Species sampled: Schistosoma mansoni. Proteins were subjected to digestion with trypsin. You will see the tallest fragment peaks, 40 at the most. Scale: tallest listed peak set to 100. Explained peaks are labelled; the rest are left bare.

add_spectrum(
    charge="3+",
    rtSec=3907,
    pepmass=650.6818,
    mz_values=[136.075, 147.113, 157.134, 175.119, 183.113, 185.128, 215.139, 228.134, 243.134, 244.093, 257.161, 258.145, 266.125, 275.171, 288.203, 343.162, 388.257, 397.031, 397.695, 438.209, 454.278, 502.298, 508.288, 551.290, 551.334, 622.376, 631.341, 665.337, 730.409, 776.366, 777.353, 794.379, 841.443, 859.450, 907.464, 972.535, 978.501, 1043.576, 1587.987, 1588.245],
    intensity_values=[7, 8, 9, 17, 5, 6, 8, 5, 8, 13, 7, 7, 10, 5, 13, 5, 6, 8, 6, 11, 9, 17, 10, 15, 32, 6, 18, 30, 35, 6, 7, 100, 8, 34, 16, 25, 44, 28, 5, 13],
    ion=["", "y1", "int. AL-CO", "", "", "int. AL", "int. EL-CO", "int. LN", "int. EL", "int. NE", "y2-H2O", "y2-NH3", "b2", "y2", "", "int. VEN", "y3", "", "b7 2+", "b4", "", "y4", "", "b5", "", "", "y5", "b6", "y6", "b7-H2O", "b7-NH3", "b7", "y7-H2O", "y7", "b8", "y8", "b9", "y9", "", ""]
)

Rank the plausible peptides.
HQTALNELALEVENLQK
Match probability: 99%
Next best: none in contention

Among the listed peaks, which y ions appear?
y1, y2, y3, y4, y5, y6, y7, y8 and y9.